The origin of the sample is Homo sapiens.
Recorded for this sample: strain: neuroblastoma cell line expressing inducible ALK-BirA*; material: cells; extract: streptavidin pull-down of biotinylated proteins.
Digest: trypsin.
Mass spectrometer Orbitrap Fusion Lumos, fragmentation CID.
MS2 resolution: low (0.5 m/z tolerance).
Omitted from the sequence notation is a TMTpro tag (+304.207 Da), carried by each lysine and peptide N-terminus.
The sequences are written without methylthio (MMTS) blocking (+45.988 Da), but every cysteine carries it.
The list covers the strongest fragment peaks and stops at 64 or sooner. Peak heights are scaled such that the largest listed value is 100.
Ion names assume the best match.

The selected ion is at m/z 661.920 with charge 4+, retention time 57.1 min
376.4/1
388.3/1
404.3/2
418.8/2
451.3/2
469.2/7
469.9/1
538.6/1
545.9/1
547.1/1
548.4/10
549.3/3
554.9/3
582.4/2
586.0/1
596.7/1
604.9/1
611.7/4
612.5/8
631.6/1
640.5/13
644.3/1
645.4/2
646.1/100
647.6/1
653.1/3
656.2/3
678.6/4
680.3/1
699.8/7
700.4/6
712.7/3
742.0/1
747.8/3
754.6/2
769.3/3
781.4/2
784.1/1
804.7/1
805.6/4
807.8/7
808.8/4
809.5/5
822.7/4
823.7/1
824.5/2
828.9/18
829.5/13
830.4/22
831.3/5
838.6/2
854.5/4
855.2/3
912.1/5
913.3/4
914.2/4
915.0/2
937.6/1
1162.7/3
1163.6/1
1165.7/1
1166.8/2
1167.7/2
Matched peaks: 451.3 (y1 +K), 548.4 (y2 +P), 554.9 (y4++ +QK), 854.5 (y9++), 418.8 (b2++ +VK), 582.4 (b5++ +TPE), 656.2 (b6++ +M(+15.99)), 712.7 (b7++ +I), 549.3 (y2 13C)
Interpretation: VKTPEM(+15.99)IIQKPK
Confidence: 99%
Lower-ranked matches: -
Formula: C96[13C]28H214N20[15N]8O30S; Matched intensity: 10%; Bond coverage: 8 of 11; Measured neutral mass: 2643.651 Da; Residues the ladder does not order: V1-K2, P4-E5, Q9-K10